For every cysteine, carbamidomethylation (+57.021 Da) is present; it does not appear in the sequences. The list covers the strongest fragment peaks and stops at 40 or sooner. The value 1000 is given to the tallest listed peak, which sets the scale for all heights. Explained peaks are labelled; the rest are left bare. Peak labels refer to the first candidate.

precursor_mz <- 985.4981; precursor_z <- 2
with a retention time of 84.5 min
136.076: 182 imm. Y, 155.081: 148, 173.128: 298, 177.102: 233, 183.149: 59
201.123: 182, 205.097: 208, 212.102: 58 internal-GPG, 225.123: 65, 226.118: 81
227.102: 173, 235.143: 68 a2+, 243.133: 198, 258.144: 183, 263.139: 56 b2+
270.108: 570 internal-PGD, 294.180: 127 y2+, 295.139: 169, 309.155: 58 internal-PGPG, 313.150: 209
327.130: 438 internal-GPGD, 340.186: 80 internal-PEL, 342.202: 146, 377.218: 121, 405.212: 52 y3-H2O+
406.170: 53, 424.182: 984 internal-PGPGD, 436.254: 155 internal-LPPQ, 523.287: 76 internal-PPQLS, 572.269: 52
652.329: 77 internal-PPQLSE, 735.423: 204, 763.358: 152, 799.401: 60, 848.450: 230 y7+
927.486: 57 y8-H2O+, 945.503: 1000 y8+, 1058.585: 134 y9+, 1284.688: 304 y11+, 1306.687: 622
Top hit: YVPGPGDPELPPQLSEFK
Confidence: 0.90
Chemical formula: C92H136N20O28
Mass error: -0.8 ppm
Matched intensity: 57%
Backbone bonds with an ion: 6 of 17

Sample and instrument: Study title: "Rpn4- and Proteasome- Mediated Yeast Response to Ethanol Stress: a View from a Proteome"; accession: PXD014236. The sample is from Saccharomyces cerevisiae. Experimental condition: medium: YPD. Protease for the digest: trypsin. Instrument: Q Exactive HF.